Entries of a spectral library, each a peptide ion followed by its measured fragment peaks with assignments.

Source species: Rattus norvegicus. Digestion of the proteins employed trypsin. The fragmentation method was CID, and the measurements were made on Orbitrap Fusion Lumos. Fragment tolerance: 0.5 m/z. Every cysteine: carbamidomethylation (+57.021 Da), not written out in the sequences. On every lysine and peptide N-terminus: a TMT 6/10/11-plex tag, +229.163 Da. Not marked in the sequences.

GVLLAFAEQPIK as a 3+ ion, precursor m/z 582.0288
* 293.8 <320> [y3^2]
* 329.2 <85>
* 348.4 <105>
* 376.3 <539> [y1]
* 413.9 <94>
* 415.7 <206> [b6^2]
* 423.5 <140>
* 443.5 <119>
* 444.3 <132>
* 450.3 <135>
* 451.3 <624> [b7^2]
* 476.3 <92>
* 479.7 <368>
* 488.5 <83>
* 489.4 <160> [y2]
* 499.2 <126>
* 500.4 <119>
* 515.1 <118>
* 516.0 <1000> [b8^2]
* 523.4 <112>
* 524.5 <97>
* 525.5 <130>
* 536.2 <85>
* 538.1 <102>
* 539.4 <198>
* 544.0 <91>
* 546.2 <87>
* 548.5 <83>
* 551.0 <95>
* 553.2 <312>
* 555.4 <116>
* 557.6 <111>
* 558.6 <100>
* 559.8 <120>
* 560.8 <141>
* 562.3 <112>
* 564.1 <164>
* 566.0 <114>
* 568.0 <212>
* 570.2 <108>
* 570.9 <185> [b9-18^2]
* 572.7 <402>
* 573.5 <209>
* 575.8 <93>
* 596.0 <304>
* 611.8 <122>
* 612.5 <104> [b4]
* 628.4 <138> [b10^2]
* 631.5 <148>
* 645.1 <92>
* 670.5 <293>
* 675.0 <291>
* 676.5 <260>
* 683.4 <243> [b5]
* 684.7 <178>
* 685.4 <97>
* 693.6 <81>
* 708.0 <141>
* 714.3 <164> [y4]
* 737.0 <175>
* 760.8 <126>
* 830.5 <331> [b6]
* 901.6 <244> [b7]
* 1158.6 <165> [b9]
Reliability: 0.99